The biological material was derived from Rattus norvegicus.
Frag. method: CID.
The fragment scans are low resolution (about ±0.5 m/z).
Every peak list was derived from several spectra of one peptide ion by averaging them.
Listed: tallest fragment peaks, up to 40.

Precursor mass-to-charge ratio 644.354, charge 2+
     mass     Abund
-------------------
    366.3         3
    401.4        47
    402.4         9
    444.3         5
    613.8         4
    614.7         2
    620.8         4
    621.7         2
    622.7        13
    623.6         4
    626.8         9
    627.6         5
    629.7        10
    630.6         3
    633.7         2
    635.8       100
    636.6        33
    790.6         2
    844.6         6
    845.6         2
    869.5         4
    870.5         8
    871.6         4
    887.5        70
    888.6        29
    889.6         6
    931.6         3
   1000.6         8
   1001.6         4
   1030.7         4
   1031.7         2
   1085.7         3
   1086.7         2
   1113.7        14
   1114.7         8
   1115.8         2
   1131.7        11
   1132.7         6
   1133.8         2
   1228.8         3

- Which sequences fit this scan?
  RTVSPSGSDLLR
Confidence: firm, 99%

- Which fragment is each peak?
  y3+ = 401.4 | y3+ 13C = 402.4 | b4+ = 444.3 | p-H2O++ = 635.8 | y8+ = 844.6 | y8+ 13C = 845.6 | b9-H2O+ = 869.5 | b9-NH3+ = 870.5 | b9-NH3+ 13C = 871.6 | b9+ = 887.5 | b9+ 13C = 888.6 | y9+ = 931.6 | b10+ = 1000.6 | b10+ 13C = 1001.6 | y10+ = 1030.7 | y10+ 13C = 1031.7 | a11+ = 1085.7 | b11+ = 1113.7 | y11+ = 1131.7 | y11+ 13C = 1132.7

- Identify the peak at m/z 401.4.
  You are looking at y3+ at m/z 401.4, which corresponds to the last 3 residues (LLR), charge 1+.